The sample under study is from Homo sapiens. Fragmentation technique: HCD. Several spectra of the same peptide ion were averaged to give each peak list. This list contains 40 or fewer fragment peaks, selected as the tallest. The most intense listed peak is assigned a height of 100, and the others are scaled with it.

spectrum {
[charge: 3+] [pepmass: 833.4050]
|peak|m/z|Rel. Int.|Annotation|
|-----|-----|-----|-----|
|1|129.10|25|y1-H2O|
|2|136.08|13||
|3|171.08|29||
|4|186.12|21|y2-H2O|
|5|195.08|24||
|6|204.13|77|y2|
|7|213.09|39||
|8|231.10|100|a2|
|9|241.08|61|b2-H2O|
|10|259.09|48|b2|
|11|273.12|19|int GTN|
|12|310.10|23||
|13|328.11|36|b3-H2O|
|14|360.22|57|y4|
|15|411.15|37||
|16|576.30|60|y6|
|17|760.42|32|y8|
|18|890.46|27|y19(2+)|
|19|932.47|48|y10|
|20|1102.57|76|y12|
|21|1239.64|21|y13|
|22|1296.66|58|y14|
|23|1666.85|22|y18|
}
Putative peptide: EESTGTNIGEALGHGLGDALSEGVGK (prob. 90%)
Modifications: none | Share of listed intensity explained: 83% | Bonds covered: 11 of 25 | Protein's organism: Homo sapiens